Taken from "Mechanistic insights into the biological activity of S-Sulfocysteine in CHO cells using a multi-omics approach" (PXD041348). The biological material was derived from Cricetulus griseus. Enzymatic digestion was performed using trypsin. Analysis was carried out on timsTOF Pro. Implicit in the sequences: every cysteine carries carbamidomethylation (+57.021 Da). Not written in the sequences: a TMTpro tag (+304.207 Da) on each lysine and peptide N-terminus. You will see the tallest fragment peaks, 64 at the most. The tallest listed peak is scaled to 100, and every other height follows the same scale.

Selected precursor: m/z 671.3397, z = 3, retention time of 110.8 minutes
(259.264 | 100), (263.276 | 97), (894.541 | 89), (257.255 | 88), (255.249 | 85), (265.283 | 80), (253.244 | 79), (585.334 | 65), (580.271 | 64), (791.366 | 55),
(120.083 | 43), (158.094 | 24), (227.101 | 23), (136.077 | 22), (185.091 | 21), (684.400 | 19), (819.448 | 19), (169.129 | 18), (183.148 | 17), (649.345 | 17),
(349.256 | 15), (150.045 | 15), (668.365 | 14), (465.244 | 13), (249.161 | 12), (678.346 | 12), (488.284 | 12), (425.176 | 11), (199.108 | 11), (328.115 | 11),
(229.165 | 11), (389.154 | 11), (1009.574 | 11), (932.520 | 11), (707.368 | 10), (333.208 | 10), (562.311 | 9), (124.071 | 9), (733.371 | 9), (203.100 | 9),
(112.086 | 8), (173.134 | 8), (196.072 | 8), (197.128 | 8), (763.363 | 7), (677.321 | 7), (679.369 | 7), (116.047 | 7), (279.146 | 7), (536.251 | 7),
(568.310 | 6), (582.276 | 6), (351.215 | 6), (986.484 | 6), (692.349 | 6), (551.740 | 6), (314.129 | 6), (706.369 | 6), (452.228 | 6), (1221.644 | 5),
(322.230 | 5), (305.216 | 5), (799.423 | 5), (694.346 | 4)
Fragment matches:
- y4, 488.284
- y5, 585.334
- y6, 684.400
- y8, 894.541
- y9, 1009.574
- y11, 1221.644
- b1, 465.244
- b2, 580.271
- b3, 677.321
- b4, 791.366
- y1-NH3, 158.094
- y5-NH3, 568.310
- internal-PDD, 328.115
- imm(R-NH3), 112.086
- whole tag, 305.216
Proposed sequence: CDPNPDDPLVPEIAR (very strong)
Mods: only the fixed ones
Chemical formula: C80[13C]7H139N21[15N]2O29S
Calculated monoisotopic mass: 2011.0005 Da
Matched intensity: 28%
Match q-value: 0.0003
Measured neutral mass: 2010.997 Da
Peptide ends: one end was not made by the enzyme
Residues the ladder does not order: P5-D6, P8-L9, E12-R15